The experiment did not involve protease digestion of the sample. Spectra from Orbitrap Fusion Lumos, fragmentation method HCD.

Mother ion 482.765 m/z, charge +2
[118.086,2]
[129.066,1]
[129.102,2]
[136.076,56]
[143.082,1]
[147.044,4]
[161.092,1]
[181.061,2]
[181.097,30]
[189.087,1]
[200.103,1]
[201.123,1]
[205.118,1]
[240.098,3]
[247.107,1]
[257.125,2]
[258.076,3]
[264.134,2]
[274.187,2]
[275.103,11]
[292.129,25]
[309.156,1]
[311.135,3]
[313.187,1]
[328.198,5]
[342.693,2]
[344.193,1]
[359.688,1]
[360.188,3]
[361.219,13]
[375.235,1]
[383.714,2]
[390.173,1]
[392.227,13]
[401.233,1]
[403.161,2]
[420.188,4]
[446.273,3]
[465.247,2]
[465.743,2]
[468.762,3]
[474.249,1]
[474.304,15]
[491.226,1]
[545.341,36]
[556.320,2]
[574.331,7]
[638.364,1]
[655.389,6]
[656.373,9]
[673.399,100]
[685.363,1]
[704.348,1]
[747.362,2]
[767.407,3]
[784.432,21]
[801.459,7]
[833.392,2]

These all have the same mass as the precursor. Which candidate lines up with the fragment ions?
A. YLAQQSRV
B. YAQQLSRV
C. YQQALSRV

C; YQQALSRV. b and y ions matched: 5 for A, 7 for B and 11 for C.

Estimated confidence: firm
Interpreted peaks: 118.086 y1; 136.076 imm(Y); 200.103 QA internal; 201.123 LS internal; 257.125 QQ internal; 264.134 a2; 274.187 y2; 275.103 b2-NH3; 292.129 b2; 313.187 QAL internal; 328.198 y6-H2O²⁺; 344.193 y3-NH3; 361.219 y3; 392.227 y7-H2O²⁺; 401.233 y7²⁺; 403.161 b3-NH3; 420.188 b3; 474.249 precursor-NH3²⁺; 474.304 y4; 491.226 b4; 545.341 y5; 655.389 y6-H2O; 656.373 y6-NH3; 673.399 y6; 784.432 y7-NH3; 801.459 y7